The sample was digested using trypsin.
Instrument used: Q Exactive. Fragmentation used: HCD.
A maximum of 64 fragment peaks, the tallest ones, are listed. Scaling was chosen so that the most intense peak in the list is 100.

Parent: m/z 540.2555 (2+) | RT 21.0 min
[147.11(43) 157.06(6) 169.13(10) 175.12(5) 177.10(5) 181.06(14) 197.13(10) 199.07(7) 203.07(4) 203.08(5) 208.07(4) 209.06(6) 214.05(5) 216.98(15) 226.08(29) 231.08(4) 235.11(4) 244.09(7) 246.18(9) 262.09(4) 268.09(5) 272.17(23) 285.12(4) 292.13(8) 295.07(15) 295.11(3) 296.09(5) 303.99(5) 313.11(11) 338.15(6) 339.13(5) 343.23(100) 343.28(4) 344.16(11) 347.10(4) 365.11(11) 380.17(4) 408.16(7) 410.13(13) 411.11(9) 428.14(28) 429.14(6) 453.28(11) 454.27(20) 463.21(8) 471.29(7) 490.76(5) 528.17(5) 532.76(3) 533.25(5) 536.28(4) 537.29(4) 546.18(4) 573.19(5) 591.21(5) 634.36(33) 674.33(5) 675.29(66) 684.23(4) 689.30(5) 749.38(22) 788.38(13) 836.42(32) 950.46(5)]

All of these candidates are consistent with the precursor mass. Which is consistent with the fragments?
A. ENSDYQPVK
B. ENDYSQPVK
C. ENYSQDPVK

The answer is A. How many b and y ions does each candidate match? 9 for A, 7 for B and 6 for C.

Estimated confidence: 0.99
Interpreted peaks:
| m/z | ion |
|---|---|
| 147.11 | y1+ |
| 246.18 | y2+ |
| 343.23 | y3+ |
| 471.29 | y4+ |
| 634.36 | y5+ |
| 749.38 | y6+ |
| 836.42 | y7+ |
| 950.46 | y8+ |
| 244.09 | b2+ |
| 453.28 | y4-H2O+ |
| 454.27 | y4-NH3+ |
| 226.08 | b2-H2O+ |
| 313.11 | b3-H2O+ |
| 428.14 | b4-H2O+ |
| 591.21 | b5-H2O+ |
| 169.13 | int. PV-CO |
| 197.13 | int. PV |
| 203.07 | int. SD |
| 292.13 | int. YQ |